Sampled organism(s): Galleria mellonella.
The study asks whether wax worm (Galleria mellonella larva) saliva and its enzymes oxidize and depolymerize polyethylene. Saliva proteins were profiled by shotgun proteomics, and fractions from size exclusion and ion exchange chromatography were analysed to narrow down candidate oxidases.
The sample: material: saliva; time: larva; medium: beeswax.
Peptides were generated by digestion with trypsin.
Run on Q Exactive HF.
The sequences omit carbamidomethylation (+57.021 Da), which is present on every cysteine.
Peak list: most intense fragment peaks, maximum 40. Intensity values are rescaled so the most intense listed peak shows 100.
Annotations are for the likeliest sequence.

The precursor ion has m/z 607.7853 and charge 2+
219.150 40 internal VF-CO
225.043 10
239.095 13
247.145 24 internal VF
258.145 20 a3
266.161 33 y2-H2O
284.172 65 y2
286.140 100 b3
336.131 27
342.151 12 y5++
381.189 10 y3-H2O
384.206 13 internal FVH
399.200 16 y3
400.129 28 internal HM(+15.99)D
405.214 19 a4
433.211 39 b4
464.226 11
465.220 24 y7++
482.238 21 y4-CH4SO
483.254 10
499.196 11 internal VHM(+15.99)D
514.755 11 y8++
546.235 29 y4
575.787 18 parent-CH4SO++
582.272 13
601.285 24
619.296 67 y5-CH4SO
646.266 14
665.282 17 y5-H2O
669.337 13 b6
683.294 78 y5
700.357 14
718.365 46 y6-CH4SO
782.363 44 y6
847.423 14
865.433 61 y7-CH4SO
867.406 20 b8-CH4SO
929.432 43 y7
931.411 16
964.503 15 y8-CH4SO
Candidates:
- GEVFVHM(+15.99)DHK: 99%
Molecular formula: C53H79N15O16S | Calculated monoisotopic mass: 1213.5550 Da | Bonds covered: 7 of 9 | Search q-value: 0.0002 | Protein's organism: Galleria mellonella